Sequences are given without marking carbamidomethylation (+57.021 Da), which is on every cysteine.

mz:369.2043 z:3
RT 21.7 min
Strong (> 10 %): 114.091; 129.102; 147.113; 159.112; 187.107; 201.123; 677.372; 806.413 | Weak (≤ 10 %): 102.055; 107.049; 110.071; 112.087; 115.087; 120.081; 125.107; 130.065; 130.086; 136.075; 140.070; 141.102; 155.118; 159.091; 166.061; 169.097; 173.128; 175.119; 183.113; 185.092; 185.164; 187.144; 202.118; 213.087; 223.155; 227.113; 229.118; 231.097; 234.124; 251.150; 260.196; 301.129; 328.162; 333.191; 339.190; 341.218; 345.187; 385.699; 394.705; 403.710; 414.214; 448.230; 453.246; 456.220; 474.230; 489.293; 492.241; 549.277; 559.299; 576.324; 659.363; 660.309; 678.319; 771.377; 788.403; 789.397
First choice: LSVETSRWK
Probability: 99%
Formula: C49H80N14O15; Error: -1.5 ppm; Backbone bonds with an ion: 7 of 8; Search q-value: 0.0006; Protein: Immunoglobulin heavy constant mu (IGHM, H9GZQ9); Observed mass: 1104.591 Da
Marked peaks:
102.055,imm(E)
112.087,imm(R-17)
129.102,y1-18
130.086,y1-17
147.113,y1
159.091,imm(W)
173.128,a2
183.113,b2-18
201.123,b2
333.191,y2
339.190,y5^2
345.187,int TSR
394.705,y6-18^2
403.710,y6^2
453.246,y7^2
474.230,int ETSR
489.293,y3
559.299,y4-17
576.324,y4
659.363,y5-18
677.372,y5
788.403,y6-18
806.413,y6

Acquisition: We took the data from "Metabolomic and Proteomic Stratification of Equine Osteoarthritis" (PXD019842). Sample: Equus caballus. Conditions of this sample: material: synovial fluid; extract: ProteoMiner depleted. The proteins were cleaved with trypsin. Spectrometer: Q Exactive.